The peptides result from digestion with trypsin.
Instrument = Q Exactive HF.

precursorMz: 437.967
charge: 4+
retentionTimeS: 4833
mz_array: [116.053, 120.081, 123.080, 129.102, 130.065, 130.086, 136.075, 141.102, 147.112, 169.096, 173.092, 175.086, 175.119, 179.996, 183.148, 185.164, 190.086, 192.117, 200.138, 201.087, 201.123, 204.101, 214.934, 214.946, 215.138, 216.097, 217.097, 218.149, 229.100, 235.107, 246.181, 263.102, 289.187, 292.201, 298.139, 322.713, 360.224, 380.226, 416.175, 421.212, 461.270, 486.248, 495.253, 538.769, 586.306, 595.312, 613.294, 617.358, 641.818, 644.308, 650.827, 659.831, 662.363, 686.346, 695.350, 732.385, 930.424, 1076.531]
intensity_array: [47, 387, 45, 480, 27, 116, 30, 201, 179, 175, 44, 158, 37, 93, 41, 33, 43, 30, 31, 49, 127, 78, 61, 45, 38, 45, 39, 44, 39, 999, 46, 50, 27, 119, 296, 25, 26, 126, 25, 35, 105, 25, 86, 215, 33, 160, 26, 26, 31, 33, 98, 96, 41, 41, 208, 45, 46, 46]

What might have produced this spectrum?
* DFPAEISDDDRKAAAK: firm, 99%

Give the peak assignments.
immonium F 120.081; y(1)-H2O 129.102; y(1)-NH3 130.086; internal PA-CO 141.102; y(1) 147.112; internal PA 169.096; internal AE-CO 173.092; y(2)-H2O 200.138; internal AE 201.087; y(2)-NH3 201.123; y(2) 218.149; a(2) 235.107; b(2) 263.102; y(3) 289.187; internal PAE 298.139; y(6)++ 322.713; y(4) 360.224; y(7)++ 380.226; y(9)-H2O++ 486.248; y(9)++ 495.253; y(10)++ 538.769; y(11)-H2O++ 586.306; y(11)++ 595.312; y(12)-H2O++ 650.827; y(12)++ 659.831; y(13)-H2O++ 686.346; y(13)++ 695.350; y(10) 1076.531